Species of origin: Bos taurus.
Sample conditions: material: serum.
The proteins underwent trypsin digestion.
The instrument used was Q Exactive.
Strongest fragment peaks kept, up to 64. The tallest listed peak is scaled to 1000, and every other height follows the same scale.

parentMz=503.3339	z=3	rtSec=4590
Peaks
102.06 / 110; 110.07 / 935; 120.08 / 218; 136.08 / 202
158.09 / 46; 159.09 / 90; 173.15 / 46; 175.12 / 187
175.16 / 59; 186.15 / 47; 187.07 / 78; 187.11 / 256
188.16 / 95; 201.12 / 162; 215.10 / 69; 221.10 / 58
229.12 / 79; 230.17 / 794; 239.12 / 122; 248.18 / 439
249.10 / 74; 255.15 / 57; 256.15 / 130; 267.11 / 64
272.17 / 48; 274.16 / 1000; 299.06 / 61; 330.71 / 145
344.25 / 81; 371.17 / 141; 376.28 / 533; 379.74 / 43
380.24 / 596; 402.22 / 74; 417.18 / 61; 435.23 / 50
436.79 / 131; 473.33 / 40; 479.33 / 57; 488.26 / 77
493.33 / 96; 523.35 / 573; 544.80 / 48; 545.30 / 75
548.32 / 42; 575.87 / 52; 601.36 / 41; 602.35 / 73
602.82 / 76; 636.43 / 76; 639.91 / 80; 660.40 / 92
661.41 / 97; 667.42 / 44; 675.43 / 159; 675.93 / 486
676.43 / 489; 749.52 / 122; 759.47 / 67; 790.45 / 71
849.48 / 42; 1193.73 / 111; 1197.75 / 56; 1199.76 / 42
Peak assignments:
ion	m/z
y1	376.28
y2	523.35
y3	636.43
y4	749.52
b3(2+)	380.24
b4(2+)	436.79
b5(2+)	493.33
F immonium	120.08
tag ion	230.17
Rank 1: (tmt)-GK(tmt)DLLFK(tmt)
P(correct): 95%
Other contenders: nothing close
Mods: a TMT 6/10/11-plex tag on the N-terminus, a TMT 6/10/11-plex tag on K2 and a TMT 6/10/11-plex tag on K7
Elemental formula: C63[13C]12H125N12[15N]3O16
Calculated mass: 1506.9742 Da
Precursor error: +3.7 ppm
Protein match: Serotransferrin (TF, Q29443)
Residues: 313-319
Precursor neutral mass: 1506.980 Da
Peptide ends: one end was not made by the enzyme
Residues the ladder does not order: G1-D3